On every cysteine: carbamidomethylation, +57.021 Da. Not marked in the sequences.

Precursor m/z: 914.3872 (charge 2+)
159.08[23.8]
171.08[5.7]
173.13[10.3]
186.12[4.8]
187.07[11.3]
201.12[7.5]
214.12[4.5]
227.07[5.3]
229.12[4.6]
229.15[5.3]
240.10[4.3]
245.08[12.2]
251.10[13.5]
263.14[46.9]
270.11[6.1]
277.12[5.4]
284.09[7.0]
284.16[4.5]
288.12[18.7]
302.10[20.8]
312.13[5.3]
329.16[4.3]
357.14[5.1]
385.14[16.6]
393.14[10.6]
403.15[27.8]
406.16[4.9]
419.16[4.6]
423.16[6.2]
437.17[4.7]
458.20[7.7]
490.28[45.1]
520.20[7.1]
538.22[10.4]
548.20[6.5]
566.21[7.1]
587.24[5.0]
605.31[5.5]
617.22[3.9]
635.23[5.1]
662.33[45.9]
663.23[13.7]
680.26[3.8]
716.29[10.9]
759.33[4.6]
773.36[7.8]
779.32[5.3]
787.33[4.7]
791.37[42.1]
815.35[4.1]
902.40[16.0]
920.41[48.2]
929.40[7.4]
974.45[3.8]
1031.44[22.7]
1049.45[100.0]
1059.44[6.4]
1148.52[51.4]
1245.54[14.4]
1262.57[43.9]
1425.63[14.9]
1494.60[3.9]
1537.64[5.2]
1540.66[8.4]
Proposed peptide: TGEDYNVEEEGDRAPF (prob. 99%)
Molecular formula: C77H110N20O32; Monoisotopic mass: 1826.7595 Da; Precursor mass error: +0.2 ppm; Share of listed intensity explained: 84%; Bond coverage: 13 of 15; Source protein: Large ribosomal subunit protein uL18 (rpl-5, P49405); Residues: 126-141; Observed mass: 1826.760 Da
Assigned peaks:
b2	159.08
internal NV-CO	186.12
internal GE	187.07
internal VE-CO	201.12
internal NV	214.12
internal ED-H2O	227.07
internal VE	229.12
internal ED	245.08
y2	263.14
b3-H2O	270.11
internal GED-H2O	284.09
b3	288.12
internal GED	302.10
internal GDR	329.16
b4-H2O	385.14
internal DYN	393.14
b4	403.15
internal EGDR	458.20
y4	490.28
a5	538.22
b5-H2O	548.20
b5	566.21
y5	605.31
y6	662.33
b6-NH3	663.23
b6	680.26
y7-H2O	773.36
b7	779.32
y7	791.37
y8-H2O	902.40
y8	920.41
y9-H2O	1031.44
y9	1049.45
y10	1148.52
y11-NH3	1245.54
y11	1262.57
y12	1425.63
b13	1494.60
y13	1540.66

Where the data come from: The sample was taken from Caenorhabditis elegans. Meiotic nuclei isolated from young adults; anti-HA immunoprecipitation of SYP-4::HA, SDS-PAGE, in-gel trypsin or chymotrypsin digestion; nanoLC C18 (HSS T3) coupled to Orbitrap Fusion Lumos, positive mode, data-dependent MS/MS; Mascot search with phospho (STY). Conditions of this sample: strain: syp-4::ha(ie29); gfp::cosa-1(meIs8); genotype: HA-tagged SYP-4, GFP-tagged COSA-1; material: meiotic nuclei from germline; time: young adult (48 hours after L1); medium: peptone-enriched nematode growth medium with E. coli OP50; treatment: bait: anti-HA antibody (SYP-4::HA); extract: anti-HA immunoprecipitation, in-gel digestion. Proteins were proteolysed with chymotrypsin.